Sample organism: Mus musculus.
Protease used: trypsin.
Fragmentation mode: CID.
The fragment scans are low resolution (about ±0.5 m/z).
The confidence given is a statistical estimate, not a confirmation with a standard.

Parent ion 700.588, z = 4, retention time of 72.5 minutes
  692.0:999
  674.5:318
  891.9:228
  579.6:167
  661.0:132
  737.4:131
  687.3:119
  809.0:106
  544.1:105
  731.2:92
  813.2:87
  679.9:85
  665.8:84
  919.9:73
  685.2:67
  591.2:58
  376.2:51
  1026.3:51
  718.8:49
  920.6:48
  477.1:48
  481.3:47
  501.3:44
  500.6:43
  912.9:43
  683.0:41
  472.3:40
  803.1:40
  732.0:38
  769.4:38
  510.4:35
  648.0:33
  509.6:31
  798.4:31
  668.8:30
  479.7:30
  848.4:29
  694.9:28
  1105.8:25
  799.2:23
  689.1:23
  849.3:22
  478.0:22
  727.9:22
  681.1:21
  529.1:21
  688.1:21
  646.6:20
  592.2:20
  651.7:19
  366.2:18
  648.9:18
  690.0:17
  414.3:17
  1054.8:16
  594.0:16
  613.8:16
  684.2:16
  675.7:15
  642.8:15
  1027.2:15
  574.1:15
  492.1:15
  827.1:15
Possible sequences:
* [TMT6plex]-EHTFTIQAYDC[Carbamidomethyl]GEGPDGTNTK[TMT6plex] (99%)
Molecular formula: C114[13C]8H185N29[15N]2O42S
Monoisotopic mass: 2798.3223 Da
Backbone bonds with an ion: 10 of 20
Observed mass: 2798.323 Da
What each peak is: 376.2 -> y1, 477.1 -> y2, 544.1 -> b7^2, 579.6 -> b8^2, 591.2 -> y3, 592.2 -> y3 13C, 661.0 -> b9^2, 692.0 -> y4, 731.2 -> y5-H2O or y12-H2O^2, 798.4 -> b11^2, 813.2 -> y13-NH3^2 or y13-H2O^2, 891.9 -> b13^2, 919.9 -> b14^2